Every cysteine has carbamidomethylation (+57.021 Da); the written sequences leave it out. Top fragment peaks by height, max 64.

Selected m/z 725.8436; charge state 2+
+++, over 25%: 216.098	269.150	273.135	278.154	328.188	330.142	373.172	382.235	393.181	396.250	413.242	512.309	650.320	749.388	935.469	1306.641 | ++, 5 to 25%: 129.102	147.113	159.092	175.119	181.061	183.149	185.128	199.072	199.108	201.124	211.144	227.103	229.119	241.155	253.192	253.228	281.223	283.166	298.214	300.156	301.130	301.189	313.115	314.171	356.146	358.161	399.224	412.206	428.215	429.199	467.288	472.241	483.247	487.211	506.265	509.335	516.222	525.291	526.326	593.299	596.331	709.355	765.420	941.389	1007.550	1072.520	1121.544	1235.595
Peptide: SQNWWVGSIDMK
Certainty: 0.99
PTMs: none; Monoisotopic mass: 1449.6711 Da; Precursor mass error: +1.1 ppm; Explained intensity: 49%; Cleavages seen: 10 of 11; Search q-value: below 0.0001; Protein match: Dihydropteridine reductase (g.10888, A0A1B6F143); Position in protein: 26-37; Neutral mass: 1449.673 Da; Order not shown by the fragments: S1-Q2
Fragment assignments:
129.102,y1-H2O
147.113,y1
159.092,imm(W)
199.072,b2-NH3
201.124,internal SI
216.098,b2
229.119,internal ID
273.135,internal NW-CO
278.154,y2
301.130,internal NW
313.115,b3-NH3
330.142,b3
373.172,internal GSID
393.181,y3
487.211,internal NWW
506.265,y4
516.222,b4
593.299,y5
650.320,y6
749.388,y7
935.469,y8
1121.544,y9
1235.595,y10

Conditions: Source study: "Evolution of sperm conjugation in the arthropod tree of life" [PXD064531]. Sample details: organism: Cuerna striata; material: spermatostyles (pooled from several males); extract: SDS-PAGE gel slice, in-gel tryptic digest; fraction: gel slice 3. The peptides come from proteins digested with trypsin. Acquisition instrument: Orbitrap Fusion Lumos.